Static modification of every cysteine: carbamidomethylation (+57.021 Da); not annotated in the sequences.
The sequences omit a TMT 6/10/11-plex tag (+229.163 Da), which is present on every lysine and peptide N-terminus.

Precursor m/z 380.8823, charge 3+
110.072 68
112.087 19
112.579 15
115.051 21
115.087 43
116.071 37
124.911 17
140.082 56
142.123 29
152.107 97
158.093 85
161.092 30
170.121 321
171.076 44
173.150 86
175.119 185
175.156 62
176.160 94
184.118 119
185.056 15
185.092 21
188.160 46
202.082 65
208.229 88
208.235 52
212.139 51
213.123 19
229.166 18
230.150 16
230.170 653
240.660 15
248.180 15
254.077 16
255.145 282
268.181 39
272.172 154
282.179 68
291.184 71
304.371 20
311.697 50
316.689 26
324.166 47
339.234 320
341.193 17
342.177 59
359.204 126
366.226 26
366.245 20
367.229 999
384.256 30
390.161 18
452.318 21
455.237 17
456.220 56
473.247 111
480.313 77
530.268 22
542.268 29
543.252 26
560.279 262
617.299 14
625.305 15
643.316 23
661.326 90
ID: HLTSNSPR (prob. 0.99)
Modifications: only the fixed ones; Theoretical neutral mass: 1139.6250 Da; Mass error: +0.1 ppm; Matched intensity: 72%; Bond coverage: 7 of 7; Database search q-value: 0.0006; Protein match: Junction plakoglobin (JUP, P14923); Organism: Homo sapiens; Measured neutral mass: 1139.625 Da; Residues whose order the peaks leave open: none
Explained peaks:
ion	m/z
imm H	110.07
imm R-NH3	112.09
y1-NH3	158.09
y1	175.12
b1^2	184.12
internal SP	185.09
internal SN	202.08
cleaved tag	230.17
b2^2	240.66
y2-NH3	255.15
y2	272.17
b3-H2O^2	282.18
b3^2	291.18
a1	339.23
y3-H2O	341.19
y3-NH3	342.18
y3	359.20
b1	367.23
internal TSNS	390.16
a2	452.32
y4-H2O	455.24
y4-NH3	456.22
y4	473.25
b2	480.31
y5-H2O	542.27
y5-NH3	543.25
y5	560.28
y6-H2O	643.32
y6	661.33

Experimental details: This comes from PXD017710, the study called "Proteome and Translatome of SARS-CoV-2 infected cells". Sample origin: Homo sapiens. Recorded for this sample: run type: fraction series; material: cells; fraction: 8. The protein sample was treated with trypsin for digestion. Acquisition: HCD on Q Exactive HF.